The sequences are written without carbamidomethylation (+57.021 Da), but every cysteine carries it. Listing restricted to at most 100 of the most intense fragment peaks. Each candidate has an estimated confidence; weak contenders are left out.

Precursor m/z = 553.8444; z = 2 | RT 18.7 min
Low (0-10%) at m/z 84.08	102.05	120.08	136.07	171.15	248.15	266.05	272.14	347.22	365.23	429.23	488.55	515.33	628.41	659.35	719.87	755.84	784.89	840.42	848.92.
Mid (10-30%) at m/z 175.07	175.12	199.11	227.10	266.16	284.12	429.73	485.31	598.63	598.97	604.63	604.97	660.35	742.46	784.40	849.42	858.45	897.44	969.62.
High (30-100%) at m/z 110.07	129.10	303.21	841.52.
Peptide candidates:
#1 HKVNILINR	99%
Modified residues: none
Elemental formula: C49H87N17O12
Backbone bonds with an ion: 6 of 8
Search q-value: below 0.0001
Protein's organism: Toxoplasma gondii
Measured neutral mass: 1105.674 Da
Order not fixed by the main ion series: L6-N8
Assignments:
175.12: y1
515.33: y4
628.41: y5
742.46: y6
841.52: y7
969.62: y8
485.31: y8^2
266.16: b2
365.23: b3
272.14: y2-NH3
248.15: b2-H2O
347.22: b3-H2O
84.08: K-NH3 immonium
110.07: H immonium

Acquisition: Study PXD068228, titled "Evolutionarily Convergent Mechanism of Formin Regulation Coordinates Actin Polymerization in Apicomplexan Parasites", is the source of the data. The sample was sourced from Toxoplasma gondii ME49. Experimental condition: strain: ME49; extract: in-gel tryptic digest. Proteins were subjected to digestion with trypsin. Data were collected on Orbitrap Eclipse.